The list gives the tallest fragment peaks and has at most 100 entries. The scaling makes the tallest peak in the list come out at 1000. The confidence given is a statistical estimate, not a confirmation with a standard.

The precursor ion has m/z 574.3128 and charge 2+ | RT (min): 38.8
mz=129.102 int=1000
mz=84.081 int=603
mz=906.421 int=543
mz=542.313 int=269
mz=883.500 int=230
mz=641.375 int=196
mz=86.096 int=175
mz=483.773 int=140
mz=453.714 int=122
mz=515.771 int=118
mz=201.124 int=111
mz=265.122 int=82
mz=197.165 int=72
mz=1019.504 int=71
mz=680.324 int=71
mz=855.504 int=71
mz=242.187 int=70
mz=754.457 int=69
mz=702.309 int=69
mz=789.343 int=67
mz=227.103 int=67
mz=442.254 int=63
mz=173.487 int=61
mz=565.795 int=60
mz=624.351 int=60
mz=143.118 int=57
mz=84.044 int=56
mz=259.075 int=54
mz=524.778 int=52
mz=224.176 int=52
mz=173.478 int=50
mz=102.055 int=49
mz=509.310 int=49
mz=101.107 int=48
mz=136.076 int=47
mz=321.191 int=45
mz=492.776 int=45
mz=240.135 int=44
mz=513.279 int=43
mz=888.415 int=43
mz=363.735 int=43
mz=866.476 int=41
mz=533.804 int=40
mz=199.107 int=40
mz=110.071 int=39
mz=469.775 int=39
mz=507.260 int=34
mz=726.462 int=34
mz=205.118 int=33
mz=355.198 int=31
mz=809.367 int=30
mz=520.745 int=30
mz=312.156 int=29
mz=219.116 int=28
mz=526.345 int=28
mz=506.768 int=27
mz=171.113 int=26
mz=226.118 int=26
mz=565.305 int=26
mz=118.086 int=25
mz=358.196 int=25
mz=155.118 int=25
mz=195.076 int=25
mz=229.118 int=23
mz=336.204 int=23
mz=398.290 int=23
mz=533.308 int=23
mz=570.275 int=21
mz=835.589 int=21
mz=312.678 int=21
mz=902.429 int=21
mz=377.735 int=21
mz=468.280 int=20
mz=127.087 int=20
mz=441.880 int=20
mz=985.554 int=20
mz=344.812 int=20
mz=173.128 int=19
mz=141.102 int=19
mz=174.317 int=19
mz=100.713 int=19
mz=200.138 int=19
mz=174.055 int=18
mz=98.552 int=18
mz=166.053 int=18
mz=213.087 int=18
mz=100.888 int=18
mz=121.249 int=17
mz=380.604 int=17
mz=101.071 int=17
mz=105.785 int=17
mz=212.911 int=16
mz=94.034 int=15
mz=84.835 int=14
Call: KLRQDLEM(ox)V
Probability correct: 99%
Mods: oxidation on M8
Theoretical neutral mass: 1146.6067 Da
Bonds covered: 7 of 8
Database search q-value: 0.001
Taxon: Homo sapiens
Order not shown by the fragments: K1-L2
Fragment assignments:
imm K-NH3 84.081
parent-CH4SO 2+ 542.313
b7 883.500
b5 641.375
imm L/I 86.096
b8 2+ 515.771
y2-CH4SO 201.124
y2 265.122
a7 855.504
b2 242.187
b6 754.457
b7 2+ 442.254
parent-NH3 2+ 565.795
b5-NH3 624.351
imm E-H2O 84.044
b2-H2O 224.176
imm E 102.055
a1 101.107
b5 2+ 321.191
int(LRQD) 513.279
b7-NH3 866.476
b8-NH3 2+ 507.260
a6 726.462
b4 526.345
b8-H2O 2+ 506.768
parent-H2O 2+ 565.305
y1 118.086
b3 398.290
b5-NH3 2+ 312.678
b6 2+ 377.735
imm Q 101.071

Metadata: Sample source (organism): Homo sapiens. The sample: run type: fraction series; strain: SK-N-MC expressing HLA-A*02:01; material: cells; health: Ewing sarcoma; treatment: interferon gamma; dose: 100 IU/mL; time: 24 h; extract: HLA class I peptides (bb7.2 immunoprecipitation); fraction: 9. The analysis was done without digesting the sample with a protease. How were the spectra acquired? On Orbitrap Fusion, using HCD.